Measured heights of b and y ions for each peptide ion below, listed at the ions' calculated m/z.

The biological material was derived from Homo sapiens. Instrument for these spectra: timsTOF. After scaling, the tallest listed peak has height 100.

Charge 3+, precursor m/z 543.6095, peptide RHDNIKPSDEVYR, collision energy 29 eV
338.182; 23 = y2 / 409.194; 33 = b3 / 433.206; 59 = y7 2+ / 437.251; 13 = y3 / 497.254; 21 = y8 2+
523.237; 21 = b4 / 566.293; 14 = y4 / 636.321; 100 = b5 / 681.320; 29 = y5 / 764.416; 33 = b6
768.352; 23 = y6 / 865.405; 42 = y7 / 993.500; 24 = y8

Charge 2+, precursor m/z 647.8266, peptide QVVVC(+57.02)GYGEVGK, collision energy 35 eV
228.134; 41 = b2 / 327.203; 55 = b3 / 432.245; 49 = y4 / 489.267; 77 = y5 / 652.330; 74 = y6
709.352; 73 = y7 / 869.382; 100 = y8 / 968.451; 35 = y9 / 1067.519; 74 = y10

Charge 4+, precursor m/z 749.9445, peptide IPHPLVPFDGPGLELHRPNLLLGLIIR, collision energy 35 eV
279.674; 45 = b5 2+ / 348.203; 47 = b3 / 377.734; 80 = b7 2+ / 445.256; 37 = b4 / 558.340; 40 = b5
571.393; 27 = y5 / 614.330; 68 = b12 2+ / 639.424; 51 = y11 2+ / 657.408; 60 = b6 / 684.477; 29 = y6
707.954; 33 = y12 2+ / 735.393; 45 = b14 2+ / 764.496; 56 = y13 2+ / 791.935; 65 = b15 2+ / 797.561; 32 = y7
829.017; 25 = y14 2+ / 885.559; 72 = y15 2+ / 901.529; 19 = b8 / 914.070; 86 = y16 2+ / 962.596; 56 = y17 2+
991.107; 56 = y18 2+ / 1016.556; 30 = b9 / 1048.621; 53 = y19 2+ / 1073.578; 26 = b10 / 1121.740; 6 = y10
1122.155; 61 = y20 2+ / 1170.681; 100 = y21 2+

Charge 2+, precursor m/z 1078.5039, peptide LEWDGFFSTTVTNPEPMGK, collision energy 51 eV
243.134; 87 = b2 / 335.175; 43 = y3 / 432.228; 84 = y4 / 544.240; 60 = b4 / 561.270; 36 = y5
601.262; 55 = b5 / 658.323; 100 = y6 / 748.330; 57 = b6 / 772.366; 41 = y7 / 873.413; 77 = y8
895.398; 66 = b7 / 972.482; 51 = y9 / 982.430; 37 = b8 / 1073.530; 19 = y10 / 1174.577; 9 = y11
1184.526; 52 = b10 / 1261.609; 28 = y12 / 1384.642; 45 = b12 / 1408.678; 37 = y13

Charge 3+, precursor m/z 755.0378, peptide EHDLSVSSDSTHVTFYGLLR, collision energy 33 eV
267.109; 44 = b2 / 382.136; 50 = b3 / 495.220; 47 = b4 / 553.311; 47 = y9 2+ / 582.252; 65 = b5
603.835; 53 = y10 2+ / 647.351; 74 = y11 2+ / 648.279; 74 = b12 2+ / 704.865; 43 = y12 2+ / 748.381; 40 = y13 2+
768.440; 23 = y6 / 791.897; 66 = y14 2+ / 841.431; 100 = y15 2+ / 869.488; 38 = y7 / 884.947; 47 = y16 2+
903.402; 32 = b16 2+ / 941.489; 14 = y17 2+ / 999.002; 43 = y18 2+ / 1057.443; 8 = b10 / 1105.615; 36 = y9

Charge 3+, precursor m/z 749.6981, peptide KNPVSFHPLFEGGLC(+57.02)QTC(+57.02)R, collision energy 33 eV
335.150; 58 = y2 / 436.197; 90 = y3 / 510.785; 65 = b9 2+ / 564.256; 60 = y4 / 584.319; 100 = b10 2+
648.840; 92 = b11 2+ / 677.351; 83 = b12 2+ / 719.334; 77 = y12 2+ / 724.286; 34 = y5 / 810.426; 43 = b7
951.414; 38 = y8 / 1002.975; 84 = y17 2+ / 1059.996; 91 = y18 2+ / 1340.609; 76 = y11 / 1353.695; 42 = b12